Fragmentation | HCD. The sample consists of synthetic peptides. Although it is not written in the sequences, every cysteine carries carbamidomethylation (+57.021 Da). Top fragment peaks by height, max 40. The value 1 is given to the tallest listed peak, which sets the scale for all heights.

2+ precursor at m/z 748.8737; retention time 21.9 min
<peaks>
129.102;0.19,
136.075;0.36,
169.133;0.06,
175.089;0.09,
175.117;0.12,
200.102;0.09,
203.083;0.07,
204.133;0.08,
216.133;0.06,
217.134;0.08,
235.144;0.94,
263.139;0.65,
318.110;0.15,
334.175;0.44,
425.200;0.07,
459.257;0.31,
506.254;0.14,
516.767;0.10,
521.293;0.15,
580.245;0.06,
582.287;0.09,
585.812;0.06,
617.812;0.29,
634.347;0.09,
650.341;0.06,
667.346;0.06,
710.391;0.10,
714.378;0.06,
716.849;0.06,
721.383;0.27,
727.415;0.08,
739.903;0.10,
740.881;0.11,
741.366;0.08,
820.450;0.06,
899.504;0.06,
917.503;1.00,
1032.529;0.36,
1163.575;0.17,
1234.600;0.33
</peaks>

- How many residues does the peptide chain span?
  The peptide has 14 residues.

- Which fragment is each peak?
  y2 +GK = 204.133 | y5 +SSQ = 506.254 | y6 +K = 634.347 | y7 +S = 721.383 | y8 +V = 820.450 | y9 +P = 917.503 | y9++ = 459.257 | y10 +D = 1032.529 | y10++ = 516.767 | y11 +M = 1163.575 | y11++ = 582.287 | y12 +A = 1234.600 | y12++ = 617.812 | y13++ +V = 667.346 | b2 +YV = 263.139 | b3 +A = 334.175 | b5 +MD = 580.245 | y1-H2O = 129.102 | y9-H2O = 899.504 | a2 = 235.144 | AM-CO internal = 175.089 | AM internal = 203.083 | SK internal = 216.133 | AMD internal = 318.110 | immonium Y = 136.075

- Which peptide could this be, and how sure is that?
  {"YVAMDPVSKSSQGK": "very high"}

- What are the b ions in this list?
  b2, b3 and b5.